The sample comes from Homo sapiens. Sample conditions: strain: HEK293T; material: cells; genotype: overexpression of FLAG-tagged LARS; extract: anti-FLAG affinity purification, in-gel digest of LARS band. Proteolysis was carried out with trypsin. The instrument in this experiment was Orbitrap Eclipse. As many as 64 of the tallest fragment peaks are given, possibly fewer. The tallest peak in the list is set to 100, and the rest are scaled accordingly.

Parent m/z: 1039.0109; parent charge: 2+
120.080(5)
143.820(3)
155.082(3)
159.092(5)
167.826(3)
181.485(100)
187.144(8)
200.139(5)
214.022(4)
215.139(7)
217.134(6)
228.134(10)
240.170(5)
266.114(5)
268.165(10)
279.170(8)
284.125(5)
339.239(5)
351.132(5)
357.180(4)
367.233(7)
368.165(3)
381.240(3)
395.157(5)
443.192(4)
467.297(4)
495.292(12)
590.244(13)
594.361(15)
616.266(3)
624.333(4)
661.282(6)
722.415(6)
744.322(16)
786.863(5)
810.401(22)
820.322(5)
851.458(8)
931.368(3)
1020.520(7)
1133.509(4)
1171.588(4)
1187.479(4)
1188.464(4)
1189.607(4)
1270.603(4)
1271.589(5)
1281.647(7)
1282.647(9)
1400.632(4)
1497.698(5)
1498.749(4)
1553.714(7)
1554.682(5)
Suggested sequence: NLPGLVQEGEPFSEEATLF
Estimated probability: 0.90
Other possibilities: n/a
Modified residues: none; Theoretical neutral mass: 2076.0052 Da; Error: +1.0 ppm; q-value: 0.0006; Protein: Staphylococcal nuclease domain-containing protein 1 (SND1, Q7KZF4); Position in protein: 566-584; Neutral mass: 2076.007 Da; Peptide ends: one end was not made by the enzyme; Residues whose order the peaks leave open: N1-L2, P3-L5, G9-F12, S13-T17, L18-F19
Annotation:
120.080(5) Imm-F
143.820(3) ?
155.082(3) ?
159.092(5) ?
167.826(3) ?
181.485(100) ?
187.144(8) ?
200.139(5) a2
214.022(4) ?
215.139(7) ?
217.134(6) ?
228.134(10) b2
240.170(5) ?
266.114(5) internal GEP-H2O
268.165(10) internal LPG
279.170(8) y2
284.125(5) internal GEP
339.239(5) ?
351.132(5) ?
357.180(4) ?
367.233(7) internal PGLV
368.165(3) ?
381.240(3) ?
395.157(5) ?
443.192(4) ?
467.297(4) a5
495.292(12) b5
590.244(13) internal PFSEE
594.361(15) b6
616.266(3) ?
624.333(4) internal PGLVQE
661.282(6) internal PFSEEA
722.415(6) b7
744.322(16) ?
786.863(5) ?
810.401(22) ?
820.322(5) ?
851.458(8) b8
931.368(3) ?
1020.520(7) ?
1133.509(4) ?
1171.588(4) ?
1187.479(4) ?
1188.464(4) ?
1189.607(4) ?
1270.603(4) ?
1271.589(5) ?
1281.647(7) b12
1282.647(9) b12 iso1
1400.632(4) ?
1497.698(5) ?
1498.749(4) ?
1553.714(7) ?
1554.682(5) ?